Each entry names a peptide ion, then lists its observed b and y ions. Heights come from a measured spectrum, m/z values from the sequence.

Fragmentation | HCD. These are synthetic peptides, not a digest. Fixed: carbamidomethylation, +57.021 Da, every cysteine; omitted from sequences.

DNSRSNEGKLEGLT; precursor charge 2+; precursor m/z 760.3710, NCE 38
120.066 = 12 y1,
230.077 = 15 b2,
233.150 = 11 y2,
290.171 = 1 y3,
317.109 = 4 b3,
402.168 = 2 b7++,
419.214 = 2 y4,
430.678 = 2 b8++,
473.210 = 22 b4,
494.726 = 8 b9++,
551.268 = 54 b10++,
560.242 = 7 b5,
615.789 = 18 b11++,
644.300 = 15 b12++,
674.285 = 27 b6,
700.842 = 4 b13++,
702.857 = 3 y13++,
803.328 = 65 b7,
860.349 = 100 b8,
988.444 = 61 b9,
1101.528 = 11 b10,
1230.571 = 5 b11,
1287.592 = 3 b12

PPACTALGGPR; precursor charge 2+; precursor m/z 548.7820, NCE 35
175.119 = 15 y1,
195.113 = 8 b2,
266.150 = 7 b3,
272.172 = 3 y2,
329.193 = 3 y3,
386.215 = 16 y4,
416.211 = 5 y8++,
426.181 = 4 b4,
499.299 = 12 y5,
500.256 = 100 y10++,
570.336 = 20 y6,
598.265 = 3 b6,
671.383 = 30 y7,
711.349 = 3 b7,
768.371 = 2 b8,
825.392 = 4 b9,
831.414 = 42 y8,
902.451 = 43 y9,
999.504 = 56 y10

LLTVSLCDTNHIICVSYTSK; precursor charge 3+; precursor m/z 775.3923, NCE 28
147.113 = 4 y1,
227.175 = 47 b2,
234.145 = 8 y2,
328.223 = 19 b3,
335.193 = 8 y3,
427.292 = 1 b4,
498.256 = 6 y4,
585.288 = 12 y5,
604.311 = 1 y10++,
661.332 = 3 y11++,
684.353 = 4 b12++,
684.356 = 4 y6,
711.856 = 6 y12++,
844.387 = 14 y7,
849.385 = 29 y14++,
905.927 = 23 y15++,
949.443 = 100 y16++,
957.471 = 16 y8,
995.492 = 4 b17++,
998.977 = 31 y17++,
1049.501 = 89 y18++,
1070.555 = 6 y9,
1106.043 = 7 y19++,
1207.614 = 4 y10,
1254.615 = 1 b11,
1321.657 = 1 y11,
1422.705 = 1 y12

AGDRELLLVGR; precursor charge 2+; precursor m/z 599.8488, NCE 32
129.066 = 4 b2,
175.119 = 41 y1,
232.140 = 26 y2,
244.093 = 6 b3,
331.209 = 18 y3,
378.206 = 2 b7++,
400.194 = 13 b4,
434.748 = 4 b8++,
444.293 = 28 y4,
478.306 = 100 y8++,
529.237 = 8 b5,
535.819 = 6 y9++,
557.377 = 30 y5,
564.330 = 2 y10++,
642.321 = 8 b6,
670.461 = 29 y6,
755.405 = 34 b7,
799.504 = 34 y7,
868.489 = 48 b8,
967.557 = 22 b9,
1024.579 = 20 b10

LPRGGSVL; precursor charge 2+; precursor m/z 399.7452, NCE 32
132.102 = 86 y1,
211.144 = 1 b2,
231.170 = 5 y2,
241.148 = 1 b5++,
284.664 = 2 b6++,
334.198 = 1 b7++,
343.203 = 1 y7++,
367.245 = 6 b3,
424.267 = 1 b4,
481.288 = 6 b5,
568.320 = 100 b6,
588.346 = 5 y6,
667.389 = 48 b7,
685.399 = 38 y7

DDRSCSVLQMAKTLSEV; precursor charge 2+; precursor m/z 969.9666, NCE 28
548.293 = 15 y5,
676.388 = 22 y6,
746.848 = 64 b13++,
803.390 = 72 b14++,
820.325 = 42 b7,
846.906 = 31 b15++,
854.940 = 40 y15++,
878.465 = 16 y8,
911.427 = 98 b16++,
912.453 = 100 y16++,
933.409 = 53 b8,
1061.468 = 45 b9,
1119.608 = 13 y10,
1192.509 = 37 b10,
1263.546 = 51 b11,
1391.641 = 20 b12

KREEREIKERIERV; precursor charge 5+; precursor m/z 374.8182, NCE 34
118.086 = 8 y1,
274.187 = 14 y2,
336.711 = 24 y5++,
400.223 = 11 b9+++,
401.233 = 94 y6++,
403.230 = 23 y3,
414.720 = 13 b6++,
465.280 = 100 y7++,
471.262 = 12 b7++,
486.279 = 12 y11+++,
516.314 = 19 y4,
521.822 = 15 y8++,
529.293 = 13 y12+++,
543.289 = 8 b4

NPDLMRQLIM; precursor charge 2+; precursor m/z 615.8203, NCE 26
150.058 = 44 y1,
212.103 = 17 b2,
263.142 = 45 y2,
428.211 = 32 b7++,
484.753 = 91 b8++,
541.295 = 45 b9++,
558.799 = 32 y9++,
791.427 = 20 y6,
855.414 = 28 b7,
968.498 = 100 b8,
1019.538 = 23 y8,
1081.582 = 36 b9

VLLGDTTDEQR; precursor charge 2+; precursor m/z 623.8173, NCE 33
175.119 = 20 y1,
213.160 = 100 b2,
303.178 = 17 y2,
326.244 = 4 b3,
383.265 = 2 b4,
432.220 = 18 y3,
498.292 = 2 b5,
517.741 = 9 y9++,
547.247 = 11 y4,
574.283 = 5 y10++,
648.295 = 18 y5,
749.342 = 38 y6,
864.369 = 24 y7,
921.391 = 100 y8,
1034.475 = 89 y9,
1147.559 = 5 y10